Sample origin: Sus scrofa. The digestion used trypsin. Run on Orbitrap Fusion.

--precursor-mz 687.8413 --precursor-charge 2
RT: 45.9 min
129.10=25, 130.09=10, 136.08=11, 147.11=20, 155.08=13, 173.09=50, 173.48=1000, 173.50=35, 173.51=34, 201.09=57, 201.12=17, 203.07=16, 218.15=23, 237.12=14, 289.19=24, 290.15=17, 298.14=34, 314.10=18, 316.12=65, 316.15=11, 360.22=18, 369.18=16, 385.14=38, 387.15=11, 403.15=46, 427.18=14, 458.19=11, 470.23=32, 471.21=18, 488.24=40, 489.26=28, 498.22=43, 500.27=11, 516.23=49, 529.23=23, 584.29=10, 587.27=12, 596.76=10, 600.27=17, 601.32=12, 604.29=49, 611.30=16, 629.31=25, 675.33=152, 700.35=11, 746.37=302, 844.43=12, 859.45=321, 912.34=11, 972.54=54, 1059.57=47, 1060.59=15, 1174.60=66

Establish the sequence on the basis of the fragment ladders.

The neutral mass is 1373.668 Da for the 2+ precursor at m/z 687.8413.

Starting from water plus a proton (19.018), the y series reads from the C-terminus:
y1 147.11: +128.09 = K
y2 218.15: +71.04 = A
y3 289.19: +71.04 = A
y4 360.22: +71.03 = A
y5 489.26: +129.04 = E
y6 604.29: +115.03 = D
y7 675.33: +71.04 = A
y8 746.37: +71.04 = A
y9 859.45: +113.08 = L/I
y10 972.54: +113.09 = L/I
y11 1059.57: +87.03 = S
y12 1174.60: +115.03 = D
The whole peptide (MH+) lies 200.08 above the last y ion, matching a gap that fits A + E (order open)

b ions, from the N-terminus, starting at a proton (1.007):
b2 201.09: +200.08 = a gap that fits A + E (order open)
b3 316.12: +115.03 = D
b4 403.15: +87.03 = S
b5 516.23: +113.08 = L/I
b6 629.31: +113.08 = L/I
b7 700.35: +71.04 = A

Putting the steps together: [200.08]DSLLAADEAAAK. This is not a full sequence. L is written for L/I.

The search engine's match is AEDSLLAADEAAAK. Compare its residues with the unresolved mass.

Gap 200.08 -> AE (200.080)
The whole peptide comes to 1373.667 Da, against 1373.668 measured.

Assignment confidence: very strong
Interpreted peaks:
ion	m/z
y(9)	859.45
y(8)	746.37
y(7)	675.33
y(12)	1174.60
b(3)	316.12
b(2)	201.09
y(10)	972.54
a(2)	173.09
y(6)	604.29
b(5)	516.23
y(11)	1059.57
b(4)	403.15
b(5)-18	498.22
a(5)	488.24
b(4)-18	385.14
int(DSL-18)	298.14
y(5)	489.26
y(1)-18	129.10
b(6)	629.31
y(3)	289.19
y(2)	218.15
y(1)	147.11
y(4)	360.22
y(2)-17	201.12
int(DS)	203.07
b(6)-18	611.30
y(6)-17	587.27
a(6)	601.32
b(7)	700.35
int(DSL)	316.15
y(1)-17	130.09